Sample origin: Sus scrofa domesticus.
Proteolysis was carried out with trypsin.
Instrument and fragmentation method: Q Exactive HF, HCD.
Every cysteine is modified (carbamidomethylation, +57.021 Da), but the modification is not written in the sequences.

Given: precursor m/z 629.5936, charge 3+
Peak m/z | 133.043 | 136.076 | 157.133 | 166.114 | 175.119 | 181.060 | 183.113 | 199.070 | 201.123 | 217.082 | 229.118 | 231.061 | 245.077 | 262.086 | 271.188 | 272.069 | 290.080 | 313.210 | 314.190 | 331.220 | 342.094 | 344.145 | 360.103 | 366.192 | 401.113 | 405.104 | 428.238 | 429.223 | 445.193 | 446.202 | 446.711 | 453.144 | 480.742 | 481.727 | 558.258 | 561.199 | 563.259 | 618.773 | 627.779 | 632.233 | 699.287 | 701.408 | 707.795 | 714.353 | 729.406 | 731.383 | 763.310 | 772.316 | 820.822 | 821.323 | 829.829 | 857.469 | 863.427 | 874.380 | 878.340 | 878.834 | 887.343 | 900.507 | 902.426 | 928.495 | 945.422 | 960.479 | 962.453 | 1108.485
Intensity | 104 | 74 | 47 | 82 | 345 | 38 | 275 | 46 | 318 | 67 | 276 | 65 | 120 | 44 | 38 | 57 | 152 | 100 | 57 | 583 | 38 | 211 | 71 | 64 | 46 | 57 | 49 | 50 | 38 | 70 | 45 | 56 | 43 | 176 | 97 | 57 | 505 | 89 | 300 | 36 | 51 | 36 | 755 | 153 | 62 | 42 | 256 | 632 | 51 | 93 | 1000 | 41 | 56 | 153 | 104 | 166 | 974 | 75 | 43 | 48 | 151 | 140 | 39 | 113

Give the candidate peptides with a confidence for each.
1. LDDECEYACGVEDRR (confidence 0.99)

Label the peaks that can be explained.
imm(C(cam)) 133.043; imm(Y) 136.076; y2 2+ 166.114; y1 175.119; a2 201.123; DE-CO internal 217.082; b2 229.118; DD internal 231.061; DE internal 245.077; EC-CO internal 262.086; EC-H2O internal 272.069; EC internal 290.080; y2-H2O 313.210; y2-NH3 314.190; y2 331.220; DDE-H2O internal 342.094; b3 344.145; DDE internal 360.103; y6 2+ 366.192; DEC internal 405.104; y3-H2O 428.238; y3-NH3 429.223; CEY internal 453.144; y8 2+ 481.727; y4-NH3 558.258; y9 2+ 563.259; y10-H2O 2+ 618.773; y10 2+ 627.779; y11-NH3 2+ 699.287; y11 2+ 707.795; y6-NH3 714.353; y6 731.383; y12-H2O 2+ 763.310; y12 2+ 772.316; y13-H2O 2+ 820.822; y13-NH3 2+ 821.323; y13 2+ 829.829; y7-NH3 874.380; y14-H2O 2+ 878.340; y14-NH3 2+ 878.834; y14 2+ 887.343; y8-NH3 945.422; y8 962.453; y9-NH3 1108.485

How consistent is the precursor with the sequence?
m/z calculated: 629.5930. Resulting error: +1.0 ppm.

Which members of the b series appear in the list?
b2 and b3.

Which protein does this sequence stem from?
Titin (A0A480SN35), residues 7661 to 7675 (other genes whose proteins hold it: 18).